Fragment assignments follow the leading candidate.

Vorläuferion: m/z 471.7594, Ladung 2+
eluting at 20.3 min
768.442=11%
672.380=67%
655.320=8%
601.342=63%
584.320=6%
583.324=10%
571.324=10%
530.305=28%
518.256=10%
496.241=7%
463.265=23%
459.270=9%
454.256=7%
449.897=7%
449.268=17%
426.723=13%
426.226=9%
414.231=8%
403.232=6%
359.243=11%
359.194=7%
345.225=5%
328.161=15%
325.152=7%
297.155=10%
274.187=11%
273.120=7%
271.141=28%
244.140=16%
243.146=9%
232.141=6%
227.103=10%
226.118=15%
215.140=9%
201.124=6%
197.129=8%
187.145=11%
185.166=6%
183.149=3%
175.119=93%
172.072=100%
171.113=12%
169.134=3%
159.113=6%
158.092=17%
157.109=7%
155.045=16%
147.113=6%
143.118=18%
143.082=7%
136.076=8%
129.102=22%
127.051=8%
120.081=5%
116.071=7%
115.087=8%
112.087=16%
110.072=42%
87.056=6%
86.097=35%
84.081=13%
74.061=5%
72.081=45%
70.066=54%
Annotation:
175.119	y1
232.141	y2
345.225	y3
459.270	y4
530.305	y5
601.342	y6
672.380	y7
172.072	b2
271.141	b3
157.109	y1-H2O
158.092	y1-NH3
584.320	y6-NH3
155.045	b2-NH3
325.152	b4-NH3
243.146	a3
115.087	internal-AA-CO
143.082	internal-AA
143.118	internal-VA-CO
171.113	internal-VA
328.161	internal-AAAN
72.081	V immonium
86.097	L/I immonium
87.056	N immonium
112.087	R-NH3 immonium
Potential peptides: {"GNVAAANLGR": "almost certain"}
Mods: none | Molecular formula: C38H67N15O13 | Precursor error: -0.0 ppm | Explained intensity: 58% | Bond coverage: 8 of 9 | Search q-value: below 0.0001 | Species: Frankia alni | Observed mass: 941.504 Da

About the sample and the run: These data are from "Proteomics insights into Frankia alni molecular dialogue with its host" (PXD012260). organism=Frankia alni ACN14a. Experimental condition: strain: ACN14a. Digestion of the proteins employed trypsin. Spectra from Q Exactive.